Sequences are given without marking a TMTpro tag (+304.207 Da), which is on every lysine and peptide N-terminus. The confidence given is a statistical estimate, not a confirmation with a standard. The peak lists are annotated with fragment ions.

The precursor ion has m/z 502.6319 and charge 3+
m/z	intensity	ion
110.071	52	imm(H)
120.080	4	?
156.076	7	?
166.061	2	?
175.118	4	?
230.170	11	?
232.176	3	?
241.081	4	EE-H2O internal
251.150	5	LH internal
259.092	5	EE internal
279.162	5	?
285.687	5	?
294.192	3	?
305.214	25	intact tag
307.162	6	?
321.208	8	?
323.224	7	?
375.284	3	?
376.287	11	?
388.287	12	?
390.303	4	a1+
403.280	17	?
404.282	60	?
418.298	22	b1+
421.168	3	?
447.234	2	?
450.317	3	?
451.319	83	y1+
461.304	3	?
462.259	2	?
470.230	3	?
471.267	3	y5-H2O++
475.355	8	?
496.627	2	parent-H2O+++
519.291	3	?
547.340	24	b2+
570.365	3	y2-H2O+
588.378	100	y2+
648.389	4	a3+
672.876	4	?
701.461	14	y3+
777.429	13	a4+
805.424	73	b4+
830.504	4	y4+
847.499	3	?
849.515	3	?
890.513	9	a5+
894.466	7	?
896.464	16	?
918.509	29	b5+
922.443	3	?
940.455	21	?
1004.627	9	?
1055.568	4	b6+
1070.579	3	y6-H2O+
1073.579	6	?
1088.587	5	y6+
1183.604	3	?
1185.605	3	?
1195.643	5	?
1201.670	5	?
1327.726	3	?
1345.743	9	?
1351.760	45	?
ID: LEEELHK, 0.99
Modified residues: only the fixed ones
Precursor error: -0.5 ppm
Matched intensity: 59%
Cleavages seen: 6 of 6
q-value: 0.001
Source protein: GRIP and coiled-coil domain-containing protein 1 (Gcc1, Q9D4H2)
Taxon: Mus musculus

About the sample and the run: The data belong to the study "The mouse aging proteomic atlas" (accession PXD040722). The sample was prepared from Mus musculus. Tissue pulverised in liquid nitrogen; whole-tissue lysate in Laemmli buffer or low-soluble fraction after SDS/water washes; S-Trap trypsin digestion, TMT16plex labelling, high-pH RP fractionation; nano-LC C18 on Orbitrap Fusion Lumos, positive DDA. Conditions of this sample: strain: C57BL/6J; genotype: wild type; mixed in run: ages 6, 15, 24 and 30 months. Cleavage enzyme: trypsin. The measurements were made on Orbitrap Fusion Lumos.